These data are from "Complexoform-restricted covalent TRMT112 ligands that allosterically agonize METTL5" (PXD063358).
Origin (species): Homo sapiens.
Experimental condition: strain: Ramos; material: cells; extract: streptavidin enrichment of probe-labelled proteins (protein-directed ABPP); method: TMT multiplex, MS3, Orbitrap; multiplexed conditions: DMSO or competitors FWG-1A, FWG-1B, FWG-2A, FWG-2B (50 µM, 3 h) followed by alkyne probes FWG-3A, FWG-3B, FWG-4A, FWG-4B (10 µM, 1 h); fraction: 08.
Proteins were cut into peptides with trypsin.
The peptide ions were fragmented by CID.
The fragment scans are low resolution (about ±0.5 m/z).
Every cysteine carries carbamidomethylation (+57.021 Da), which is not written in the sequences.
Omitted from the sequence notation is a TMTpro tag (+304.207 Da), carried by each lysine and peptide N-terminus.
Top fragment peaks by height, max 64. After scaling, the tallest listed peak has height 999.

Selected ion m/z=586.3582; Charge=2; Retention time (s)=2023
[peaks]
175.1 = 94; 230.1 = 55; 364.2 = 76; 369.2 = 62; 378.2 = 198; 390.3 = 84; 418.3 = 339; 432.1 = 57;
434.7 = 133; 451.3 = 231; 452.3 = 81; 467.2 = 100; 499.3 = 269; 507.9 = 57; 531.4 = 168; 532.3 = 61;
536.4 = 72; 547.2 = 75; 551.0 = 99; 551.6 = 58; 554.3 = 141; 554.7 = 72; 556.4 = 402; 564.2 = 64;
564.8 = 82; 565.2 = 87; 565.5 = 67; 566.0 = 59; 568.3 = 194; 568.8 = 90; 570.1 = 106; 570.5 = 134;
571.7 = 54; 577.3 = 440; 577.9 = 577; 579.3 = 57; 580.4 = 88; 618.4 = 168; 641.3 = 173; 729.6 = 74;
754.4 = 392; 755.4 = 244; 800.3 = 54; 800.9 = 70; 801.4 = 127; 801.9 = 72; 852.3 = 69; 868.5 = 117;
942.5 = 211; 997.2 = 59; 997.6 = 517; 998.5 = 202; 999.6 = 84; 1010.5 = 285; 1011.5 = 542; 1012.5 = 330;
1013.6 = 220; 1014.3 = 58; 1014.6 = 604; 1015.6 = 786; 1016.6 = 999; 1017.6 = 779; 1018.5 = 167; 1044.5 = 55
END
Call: LLSHLER (moderate); LLSHIER (very low); LISHLER (very low)
Leucine and isoleucine cannot be told apart here.
Fragment matches under the best match:
y1: 175.1
y4: 554.3
y5: 641.3
y6: 754.4
b1: 418.3
b2: 531.4
b3: 618.4
b5: 868.5
b6: 997.6
b6^2+: 499.3
y4-H2O: 536.4
a1: 390.3
precursor-H2O^2+: 577.3
b2 iso1: 532.3
b6 iso1: 998.5